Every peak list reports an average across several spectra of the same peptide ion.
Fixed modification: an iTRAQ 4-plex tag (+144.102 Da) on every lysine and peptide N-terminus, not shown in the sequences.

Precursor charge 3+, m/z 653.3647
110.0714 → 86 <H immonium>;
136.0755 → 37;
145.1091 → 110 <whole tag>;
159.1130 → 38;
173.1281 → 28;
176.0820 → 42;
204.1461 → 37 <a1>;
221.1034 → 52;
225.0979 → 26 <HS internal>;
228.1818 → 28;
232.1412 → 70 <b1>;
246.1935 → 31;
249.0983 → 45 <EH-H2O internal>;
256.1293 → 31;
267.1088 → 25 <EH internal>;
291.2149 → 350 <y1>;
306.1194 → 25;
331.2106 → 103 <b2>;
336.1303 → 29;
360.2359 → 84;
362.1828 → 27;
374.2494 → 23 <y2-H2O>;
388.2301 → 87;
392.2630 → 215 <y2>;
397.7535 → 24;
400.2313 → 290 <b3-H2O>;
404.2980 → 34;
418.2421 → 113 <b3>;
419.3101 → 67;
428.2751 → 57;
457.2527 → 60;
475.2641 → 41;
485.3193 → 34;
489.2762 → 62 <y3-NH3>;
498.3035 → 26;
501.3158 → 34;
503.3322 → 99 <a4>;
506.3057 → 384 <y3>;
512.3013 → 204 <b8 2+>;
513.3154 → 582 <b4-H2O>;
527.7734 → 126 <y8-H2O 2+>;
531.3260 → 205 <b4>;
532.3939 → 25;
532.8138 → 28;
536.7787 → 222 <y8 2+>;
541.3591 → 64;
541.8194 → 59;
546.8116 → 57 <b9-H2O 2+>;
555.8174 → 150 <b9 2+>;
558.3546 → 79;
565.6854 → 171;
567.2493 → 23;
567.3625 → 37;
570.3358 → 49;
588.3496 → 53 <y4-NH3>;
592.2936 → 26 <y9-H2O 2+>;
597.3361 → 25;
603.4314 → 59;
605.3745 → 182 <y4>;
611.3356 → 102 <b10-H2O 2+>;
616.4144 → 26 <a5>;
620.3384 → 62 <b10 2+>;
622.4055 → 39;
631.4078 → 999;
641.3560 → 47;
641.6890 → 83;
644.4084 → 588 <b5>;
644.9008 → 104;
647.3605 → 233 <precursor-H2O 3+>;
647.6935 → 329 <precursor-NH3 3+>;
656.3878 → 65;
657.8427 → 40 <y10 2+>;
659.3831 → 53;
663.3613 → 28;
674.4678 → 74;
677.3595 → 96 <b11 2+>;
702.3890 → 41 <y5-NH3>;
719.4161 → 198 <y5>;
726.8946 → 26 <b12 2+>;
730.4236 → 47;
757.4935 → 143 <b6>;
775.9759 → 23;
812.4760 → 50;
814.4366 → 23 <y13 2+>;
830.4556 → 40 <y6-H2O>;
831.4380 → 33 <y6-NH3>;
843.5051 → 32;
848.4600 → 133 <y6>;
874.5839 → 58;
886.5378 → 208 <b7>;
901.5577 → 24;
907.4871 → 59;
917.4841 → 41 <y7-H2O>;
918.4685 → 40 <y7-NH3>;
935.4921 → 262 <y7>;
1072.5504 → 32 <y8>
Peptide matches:
#1 SVSIILEHSENVNTK - 99%
Modified residues: only the fixed ones; Explained intensity: 66%; Stretches of unproven order: none

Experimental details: Organism(s): Plasmodium falciparum. Fragmentation was done with HCD.